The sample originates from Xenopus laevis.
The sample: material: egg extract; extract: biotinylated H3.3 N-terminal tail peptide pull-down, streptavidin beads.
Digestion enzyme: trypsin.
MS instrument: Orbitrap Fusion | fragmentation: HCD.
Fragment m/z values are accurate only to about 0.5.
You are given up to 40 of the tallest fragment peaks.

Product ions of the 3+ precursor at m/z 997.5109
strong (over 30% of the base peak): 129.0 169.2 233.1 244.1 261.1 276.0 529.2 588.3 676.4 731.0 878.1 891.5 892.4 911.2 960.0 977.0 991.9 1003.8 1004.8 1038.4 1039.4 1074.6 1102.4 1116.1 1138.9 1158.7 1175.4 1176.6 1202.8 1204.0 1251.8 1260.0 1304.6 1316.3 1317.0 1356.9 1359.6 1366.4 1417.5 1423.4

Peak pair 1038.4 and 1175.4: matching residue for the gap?
The difference is 137.0, which corresponds to histidine (H), residue mass 137.1.

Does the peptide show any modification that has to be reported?
Modifications to report: none.

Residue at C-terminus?
Lysine [K].

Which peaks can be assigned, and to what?
276.0 y2 | 529.2 y5 | 676.4 y6 | 891.5 y8 | 1038.4 y9 | 1175.4 y10 | 588.3 y10++ | 1304.6 y11 | 1417.5 y12 | 960.0 y17++ | 1138.9 y20++ | 1202.8 y21++ | 1316.3 y24++ | 261.1 b2 | 731.0 b14++ | 977.0 b18++ | 1260.0 b23++ | 129.0 y1-H2O | 233.1 a2 | 892.4 y8 iso1 | 1039.4 y9 iso1 | 1176.6 y10 iso1

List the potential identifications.
LFVGGLKEEVGESDLLEHFSQFGPVEK
Assignment confidence: 0.99

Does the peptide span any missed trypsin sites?
1, located after K7.

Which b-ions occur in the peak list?
b2, b14, b18 and b23.

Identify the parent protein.
Heterogeneous nuclear ribonucleoprotein A0 L homeolog (hnrnpa0.L, Q7ZYU2), residues 105 to 131 (not unique: other genes encoding it, 1).

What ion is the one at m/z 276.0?
m/z 276.0 is assigned as y2, that is, the last 2 residues (EK), charge 1+.